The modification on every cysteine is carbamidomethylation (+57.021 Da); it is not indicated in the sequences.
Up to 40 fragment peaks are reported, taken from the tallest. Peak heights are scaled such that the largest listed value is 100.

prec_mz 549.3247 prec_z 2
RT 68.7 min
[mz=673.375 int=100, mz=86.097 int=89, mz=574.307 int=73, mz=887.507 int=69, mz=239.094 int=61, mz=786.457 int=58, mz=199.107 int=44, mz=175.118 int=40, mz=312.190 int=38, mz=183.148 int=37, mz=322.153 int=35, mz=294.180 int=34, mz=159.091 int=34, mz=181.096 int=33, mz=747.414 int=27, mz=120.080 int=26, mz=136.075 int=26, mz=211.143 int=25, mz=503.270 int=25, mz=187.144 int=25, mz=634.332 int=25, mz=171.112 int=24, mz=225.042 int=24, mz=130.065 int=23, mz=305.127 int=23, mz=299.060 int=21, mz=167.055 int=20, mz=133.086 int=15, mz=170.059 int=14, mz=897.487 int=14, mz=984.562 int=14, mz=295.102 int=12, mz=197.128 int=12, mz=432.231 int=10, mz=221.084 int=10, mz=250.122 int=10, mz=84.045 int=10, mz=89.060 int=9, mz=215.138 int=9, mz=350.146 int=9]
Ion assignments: 175.118 = y1 +R | 432.231 = y3 +WA | 503.270 = y4 +A | 574.307 = y5 +A | 673.375 = y6 +V | 786.457 = y7 +I | 887.507 = y8 +T | 984.562 = y9 +P | 211.143 = b2 +LP | 312.190 = b3 +T | 294.180 = b3-H2O | 183.148 = a2 | 171.112 = internal VA | 181.096 = internal PT-H2O | 187.144 = internal TI-CO | 197.128 = internal TI-H2O | 199.107 = internal PT | 215.138 = internal TI | 86.097 = imm L/I | 159.091 = imm W
Ranked matches: {"LPTIVAAWAR": "99%"}
Theoretical neutral mass: 1096.6393 Da | Intensity explained: 66% | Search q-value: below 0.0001 | Source protein: Citrate synthase (gltA, A0A0K2GD35) | Protein positions: 130-139 | Measured neutral mass: 1096.635 Da | Residues whose order the peaks leave open: W8-A9

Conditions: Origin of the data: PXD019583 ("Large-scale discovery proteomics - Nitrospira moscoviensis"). The analysed material came from Nitrospira moscoviensis. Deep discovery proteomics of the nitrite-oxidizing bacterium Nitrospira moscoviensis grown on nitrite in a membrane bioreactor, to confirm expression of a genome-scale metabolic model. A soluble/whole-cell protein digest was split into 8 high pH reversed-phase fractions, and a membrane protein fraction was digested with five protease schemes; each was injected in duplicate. Sample details: run type: fraction series; strain: M-1; genome: NZ_CP011801.1; material: cells; medium: NOB mineral salts medium with nitrite; setting: membrane bioreactor, steady state; extract: soluble protein fraction, high pH reversed-phase fractionated; fraction: high pH fraction 8. The proteins were cleaved with trypsin. Measurements were performed with Q Exactive as the instrument.